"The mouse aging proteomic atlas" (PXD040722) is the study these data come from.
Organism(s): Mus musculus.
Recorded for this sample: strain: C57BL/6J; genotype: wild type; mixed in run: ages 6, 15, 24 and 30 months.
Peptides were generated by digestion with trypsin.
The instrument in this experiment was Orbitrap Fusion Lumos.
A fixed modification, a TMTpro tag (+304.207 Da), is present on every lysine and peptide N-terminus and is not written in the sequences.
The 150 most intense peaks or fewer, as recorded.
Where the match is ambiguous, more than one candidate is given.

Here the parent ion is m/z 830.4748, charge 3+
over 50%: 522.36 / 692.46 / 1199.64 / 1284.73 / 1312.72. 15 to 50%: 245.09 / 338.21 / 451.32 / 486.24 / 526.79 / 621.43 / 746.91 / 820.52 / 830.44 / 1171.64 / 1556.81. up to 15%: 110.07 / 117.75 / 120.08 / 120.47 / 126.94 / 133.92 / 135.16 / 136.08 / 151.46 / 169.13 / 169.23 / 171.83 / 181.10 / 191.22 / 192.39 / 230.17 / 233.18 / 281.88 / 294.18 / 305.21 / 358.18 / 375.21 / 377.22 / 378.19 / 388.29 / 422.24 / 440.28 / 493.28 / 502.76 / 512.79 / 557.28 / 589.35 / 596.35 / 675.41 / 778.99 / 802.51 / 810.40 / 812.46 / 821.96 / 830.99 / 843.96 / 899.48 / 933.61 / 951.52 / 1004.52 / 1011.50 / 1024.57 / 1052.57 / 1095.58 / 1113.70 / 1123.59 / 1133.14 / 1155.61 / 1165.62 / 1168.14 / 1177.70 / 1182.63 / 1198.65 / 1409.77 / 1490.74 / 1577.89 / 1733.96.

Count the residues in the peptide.
Length: 16 residues.

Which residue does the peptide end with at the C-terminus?
K, lysine.

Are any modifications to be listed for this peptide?
Yes, it has oxidation on M10.

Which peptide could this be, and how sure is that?
RVDFETFLPM(+15.99)LQAVAK (99%)

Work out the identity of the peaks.
451.32 (y1), 522.36 (y2), 621.43 (y3), 692.46 (y4), 820.52 (y5), 933.61 (y6), 1177.70 (y8), 589.35 (y8(2+)), 675.41 (b3), 338.21 (b3(2+)), 951.52 (b5), 1052.57 (b6), 526.79 (b6(2+)), 1199.64 (b7), 1312.72 (b8), 1409.77 (b9), 1556.81 (b10), 899.48 (b12(2+)), 1113.70 (y8-CH4SO), 1733.96 (b12-CH4SO), 1024.57 (a6), 1171.64 (a7), 1284.73 (a8), 245.09 (int(PM(+15.99))), 358.18 (int(LPM(+15.99))), 486.24 (int(PM(+15.99)LQ)), 557.28 (int(PM(+15.99)LQA)), 120.08 (immonium F), 305.21 (tag ion), 135.16 (reporter)

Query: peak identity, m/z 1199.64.
The ion observed at m/z 1199.64 is b7. It represents the first 7 residues (RVDFETF), charge 1+.

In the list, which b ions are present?
b3, b5, b6, b7, b8, b9, b10 and b12.